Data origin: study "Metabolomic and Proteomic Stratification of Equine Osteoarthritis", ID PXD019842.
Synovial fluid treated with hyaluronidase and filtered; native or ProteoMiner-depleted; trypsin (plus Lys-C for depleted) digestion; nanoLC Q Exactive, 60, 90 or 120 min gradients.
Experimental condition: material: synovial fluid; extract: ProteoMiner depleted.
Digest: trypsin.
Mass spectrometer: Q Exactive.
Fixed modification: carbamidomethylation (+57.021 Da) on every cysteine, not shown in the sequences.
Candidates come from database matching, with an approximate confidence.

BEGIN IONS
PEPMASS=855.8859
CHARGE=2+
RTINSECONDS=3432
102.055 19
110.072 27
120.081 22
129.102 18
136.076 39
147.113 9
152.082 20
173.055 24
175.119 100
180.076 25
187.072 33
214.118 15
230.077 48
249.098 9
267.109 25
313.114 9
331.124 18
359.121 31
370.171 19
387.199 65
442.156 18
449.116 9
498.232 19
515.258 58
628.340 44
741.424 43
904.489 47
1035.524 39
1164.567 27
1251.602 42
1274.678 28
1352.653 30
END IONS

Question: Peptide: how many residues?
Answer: It has 15 residues.

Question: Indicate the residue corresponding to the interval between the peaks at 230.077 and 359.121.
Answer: Here the gap is 129.044, a match for glutamate (E) with its residue mass of 129.043.

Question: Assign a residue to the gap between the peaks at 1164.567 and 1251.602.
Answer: The residue mass of serine (S) is 87.032, which matches the gap of 87.035.

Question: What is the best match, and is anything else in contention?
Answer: N(+0.98)GGETSEMYLIQPDR [0.98]

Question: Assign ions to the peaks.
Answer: 175.119 = y1, 387.199 = y3, 515.258 = y4, 230.077 = b3, 904.489 = y7, 628.340 = y5, 741.424 = y6, 1251.602 = y10, 136.076 = Imm-Y, 1035.524 = y8, 187.072 = internal GE, 359.121 = b4, 1352.653 = y11, 1164.567 = y9, 173.055 = b2, 102.055 = Imm-E, 370.171 = y3-NH3, 498.232 = y4-NH3, 331.124 = a4, 442.156 = b5-H2O

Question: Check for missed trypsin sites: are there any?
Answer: No missed cleavages.

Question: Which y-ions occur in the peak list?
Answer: y1, y3, y4, y5, y6, y7, y8, y9, y10 and y11.

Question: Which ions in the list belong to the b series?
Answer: b2, b3 and b4.

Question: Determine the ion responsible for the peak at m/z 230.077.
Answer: m/z: 230.077 | Ion: b3 | Description: the first 3 residues (NGG), charge 1+